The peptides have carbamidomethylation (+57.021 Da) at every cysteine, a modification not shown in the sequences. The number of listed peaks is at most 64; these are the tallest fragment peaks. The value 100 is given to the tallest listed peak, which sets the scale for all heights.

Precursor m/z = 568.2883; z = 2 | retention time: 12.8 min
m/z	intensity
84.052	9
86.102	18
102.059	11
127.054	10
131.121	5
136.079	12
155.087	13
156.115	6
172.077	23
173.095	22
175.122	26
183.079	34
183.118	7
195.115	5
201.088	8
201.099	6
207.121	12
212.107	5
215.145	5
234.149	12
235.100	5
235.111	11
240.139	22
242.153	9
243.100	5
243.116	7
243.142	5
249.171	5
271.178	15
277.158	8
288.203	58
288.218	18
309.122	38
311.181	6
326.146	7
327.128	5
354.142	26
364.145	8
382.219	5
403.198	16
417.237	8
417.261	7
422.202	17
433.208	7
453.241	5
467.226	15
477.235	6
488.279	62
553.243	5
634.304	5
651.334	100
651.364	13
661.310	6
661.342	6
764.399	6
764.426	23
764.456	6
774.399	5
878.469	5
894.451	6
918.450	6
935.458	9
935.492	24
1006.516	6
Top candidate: EAGNLYAELR
How sure: 99%
Competing matches: -
Modified residues: none; Chemical formula: C49H78N14O17; Theoretical neutral mass: 1134.5669 Da; Mass error: -4.3 ppm; Matched intensity: 54%; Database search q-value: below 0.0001; Measured neutral mass: 1134.562 Da; Residues whose order the peaks leave open: none
Assignments:
84.052	9	unknown
86.102	18	unknown
102.059	11	unknown
127.054	10	unknown
131.121	5	unknown
136.079	12	unknown
155.087	13	unknown
156.115	6	unknown
172.077	23	unknown
173.095	22	a2
175.122	26	y1
183.079	34	b2-H2O
183.118	7	unknown
195.115	5	unknown
201.088	8	b2
201.099	6	unknown
207.121	12	unknown
212.107	5	unknown
215.145	5	unknown
234.149	12	unknown
235.100	5	unknown
235.111	11	YA internal
240.139	22	unknown
242.153	9	unknown
243.100	5	unknown
243.116	7	unknown
243.142	5	unknown
249.171	5	unknown
271.178	15	y2-NH3
277.158	8	LY internal
288.203	58	y2
288.218	18	unknown
309.122	38	unknown
311.181	6	unknown
326.146	7	unknown
327.128	5	unknown
354.142	26	b4-H2O
364.145	8	YAE internal
382.219	5	unknown
403.198	16	unknown
417.237	8	y3
417.261	7	unknown
422.202	17	unknown
433.208	7	unknown
453.241	5	unknown
467.226	15	b5-H2O
477.235	6	LYAE internal
488.279	62	y4
553.243	5	unknown
634.304	5	y5-NH3
651.334	100	y5
651.364	13	unknown
661.310	6	unknown
661.342	6	unknown
764.399	6	unknown
764.426	23	y6
764.456	6	unknown
774.399	5	unknown
878.469	5	y7
894.451	6	unknown
918.450	6	y8-NH3
935.458	9	unknown
935.492	24	y8
1006.516	6	y9

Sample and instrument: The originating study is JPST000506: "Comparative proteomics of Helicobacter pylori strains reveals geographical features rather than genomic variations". Sample details: organism: Helicobacter pylori. Digest: trypsin.